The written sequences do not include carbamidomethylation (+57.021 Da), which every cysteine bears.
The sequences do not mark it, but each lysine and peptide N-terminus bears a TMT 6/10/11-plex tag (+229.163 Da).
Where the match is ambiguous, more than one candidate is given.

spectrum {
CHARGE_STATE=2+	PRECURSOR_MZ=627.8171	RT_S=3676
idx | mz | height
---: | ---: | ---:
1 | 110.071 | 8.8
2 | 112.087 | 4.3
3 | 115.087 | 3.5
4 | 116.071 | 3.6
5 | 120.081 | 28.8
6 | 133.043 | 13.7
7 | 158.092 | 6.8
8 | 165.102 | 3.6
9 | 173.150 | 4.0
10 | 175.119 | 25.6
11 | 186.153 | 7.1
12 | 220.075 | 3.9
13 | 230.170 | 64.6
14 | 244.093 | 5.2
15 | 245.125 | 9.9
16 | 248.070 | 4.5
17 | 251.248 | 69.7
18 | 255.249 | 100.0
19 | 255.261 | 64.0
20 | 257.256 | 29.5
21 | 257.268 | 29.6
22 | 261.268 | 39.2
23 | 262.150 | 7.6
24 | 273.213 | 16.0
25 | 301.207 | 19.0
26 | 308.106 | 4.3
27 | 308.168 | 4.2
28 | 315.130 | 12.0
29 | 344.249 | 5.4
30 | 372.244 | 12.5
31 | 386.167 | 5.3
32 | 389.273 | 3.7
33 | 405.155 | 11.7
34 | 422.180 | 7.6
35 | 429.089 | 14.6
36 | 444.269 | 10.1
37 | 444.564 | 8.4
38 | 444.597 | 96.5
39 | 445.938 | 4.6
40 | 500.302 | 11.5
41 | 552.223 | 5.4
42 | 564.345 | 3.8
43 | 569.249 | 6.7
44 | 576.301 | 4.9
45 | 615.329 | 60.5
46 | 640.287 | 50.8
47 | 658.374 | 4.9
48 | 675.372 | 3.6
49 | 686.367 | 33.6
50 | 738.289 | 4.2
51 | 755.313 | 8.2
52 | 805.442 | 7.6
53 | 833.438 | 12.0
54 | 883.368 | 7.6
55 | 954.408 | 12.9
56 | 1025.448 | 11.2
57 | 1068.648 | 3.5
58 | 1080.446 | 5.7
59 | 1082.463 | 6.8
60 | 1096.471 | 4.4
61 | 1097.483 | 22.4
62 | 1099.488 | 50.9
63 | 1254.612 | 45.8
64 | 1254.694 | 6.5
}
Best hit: AAQDAFCSR, strong, 90%
Mods: only the fixed ones
Formula: C49[13C]4H84N15[15N]O17S
Share of listed intensity explained: 45%
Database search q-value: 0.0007
Observed mass: 1253.620 Da
Peak labels: [(175.119, "y1"), (262.150, "y2"), (422.180, "y3"), (569.249, "y4"), (640.287, "y5"), (755.313, "y6"), (883.368, "y7"), (954.408, "y8"), (301.207, "b1"), (372.244, "b2"), (500.302, "b3"), (615.329, "b4"), (686.367, "b5"), (833.438, "b6"), (158.092, "y1-NH3"), (245.125, "y2-NH3"), (405.155, "y3-NH3"), (552.223, "y4-NH3"), (738.289, "y6-NH3"), (273.213, "a1"), (344.249, "a2"), (658.374, "a5"), (805.442, "a6"), (1254.612, "precursor"), (315.130, "AQD internal"), (386.167, "AQDA internal"), (112.087, "Imm-R-NH3"), (120.081, "Imm-F"), (133.043, "Imm-C(cam)"), (230.170, "intact tag")]

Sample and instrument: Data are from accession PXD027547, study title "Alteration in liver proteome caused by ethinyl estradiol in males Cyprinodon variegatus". Organism of origin: Cyprinodon variegatus. Conditions of this sample: run type: fraction series; material: liver; sex: male; TMT mix: 5 ethinyl estradiol 100 ng/L pools and 5 solvent control (DMSO) pools; time: 7 days exposure. The proteins were cleaved with trypsin. Note that the instrument was LTQ Orbitrap Elite.